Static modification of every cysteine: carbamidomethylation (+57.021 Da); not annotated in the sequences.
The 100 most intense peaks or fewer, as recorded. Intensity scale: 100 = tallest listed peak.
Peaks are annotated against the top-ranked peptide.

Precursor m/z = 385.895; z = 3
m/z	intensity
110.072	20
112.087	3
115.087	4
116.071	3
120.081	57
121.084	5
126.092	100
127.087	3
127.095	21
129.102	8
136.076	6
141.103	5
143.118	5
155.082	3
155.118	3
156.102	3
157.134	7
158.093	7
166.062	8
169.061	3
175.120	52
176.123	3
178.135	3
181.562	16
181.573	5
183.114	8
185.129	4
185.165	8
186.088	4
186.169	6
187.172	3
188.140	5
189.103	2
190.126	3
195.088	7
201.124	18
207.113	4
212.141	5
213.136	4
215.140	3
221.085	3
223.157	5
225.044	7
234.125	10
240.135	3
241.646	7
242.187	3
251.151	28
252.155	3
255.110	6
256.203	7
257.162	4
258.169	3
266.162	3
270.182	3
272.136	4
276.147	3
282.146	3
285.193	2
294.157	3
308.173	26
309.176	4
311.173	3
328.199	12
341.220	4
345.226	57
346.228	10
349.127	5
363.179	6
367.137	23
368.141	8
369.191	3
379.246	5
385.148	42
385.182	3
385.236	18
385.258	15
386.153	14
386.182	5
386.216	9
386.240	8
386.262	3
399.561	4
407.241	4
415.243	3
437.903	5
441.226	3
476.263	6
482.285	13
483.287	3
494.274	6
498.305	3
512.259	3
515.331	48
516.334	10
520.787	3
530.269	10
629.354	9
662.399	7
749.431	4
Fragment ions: 175.120 (y1), 345.226 (y2), 515.331 (y3), 258.169 (y3++), 662.399 (y4), 749.431 (y5), 251.151 (b2), 308.173 (b3), 407.241 (b4), 494.274 (b5), 158.093 (y1-NH3), 328.199 (y2-NH3), 498.305 (y3-NH3), 476.263 (b5-H2O), 223.157 (a2), 379.246 (a4), 195.088 (internal HG), 294.157 (internal HGV), 341.220 (internal K(ac)K(ac)), 110.072 (H immonium), 112.087 (R-NH3 immonium), 120.081 (F immonium), 126.092 (K(ac)-NH3 immonium), 143.118 (K(ac) immonium), 121.084 (F immonium isotope), 127.095 (K(ac)-NH3 immonium isotope), 176.123 (y1 isotope), 252.155 (b2 isotope), 309.176 (b3 isotope), 346.228 (y2 isotope), 516.334 (y3 isotope)
Putative peptide: LHGVSFK(ac)K(ac)R
Match confidence: 0.90
Elemental formula: C53H86N16O13; Matched intensity: 54%; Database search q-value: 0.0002; Measured neutral mass: 1154.663 Da

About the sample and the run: Sampled organism(s): Saccharomyces cerevisiae. Conditions of this sample: material: cells; medium: medium lacking leucine and uracil. The protein sample was treated with trypsin for digestion. The spectra come from Orbitrap Eclipse, and fragmentation was by HCD.